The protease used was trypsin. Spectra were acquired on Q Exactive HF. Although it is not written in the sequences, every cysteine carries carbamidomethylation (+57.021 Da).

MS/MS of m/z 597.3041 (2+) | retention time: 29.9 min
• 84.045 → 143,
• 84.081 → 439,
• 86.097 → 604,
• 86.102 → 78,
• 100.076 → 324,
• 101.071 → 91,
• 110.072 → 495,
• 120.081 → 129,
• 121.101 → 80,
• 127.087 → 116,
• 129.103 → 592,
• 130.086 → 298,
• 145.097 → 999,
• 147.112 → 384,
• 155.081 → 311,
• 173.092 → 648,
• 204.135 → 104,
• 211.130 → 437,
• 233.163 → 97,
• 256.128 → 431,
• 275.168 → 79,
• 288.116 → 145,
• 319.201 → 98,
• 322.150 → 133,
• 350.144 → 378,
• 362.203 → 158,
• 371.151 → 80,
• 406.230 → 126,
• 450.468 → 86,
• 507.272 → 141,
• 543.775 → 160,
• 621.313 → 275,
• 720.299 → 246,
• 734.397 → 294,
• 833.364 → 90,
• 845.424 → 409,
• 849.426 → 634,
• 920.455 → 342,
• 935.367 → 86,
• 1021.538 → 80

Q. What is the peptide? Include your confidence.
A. ATTADLNTSTAK
Est. probability: 0.99

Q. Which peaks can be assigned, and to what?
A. 84.081 = imm(K-NH3); 86.097 = imm(L/I); 129.103 = y1-H2O; 130.086 = y1-NH3; 145.097 = a2; 147.112 = y1; 155.081 = b2-H2O; 173.092 = b2; 256.128 = b3-H2O; 288.116 = int(TAD); 319.201 = y3; 406.230 = y4; 507.272 = y5; 621.313 = y6; 734.397 = y7; 849.426 = y8; 920.455 = y9

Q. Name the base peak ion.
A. m/z 145.097: a2, the first 2 residues (AT), charge 1+, minus CO.

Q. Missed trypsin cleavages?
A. Missed cleavages: none.

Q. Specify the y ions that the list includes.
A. y1, y3, y4, y5, y6, y7, y8 and y9.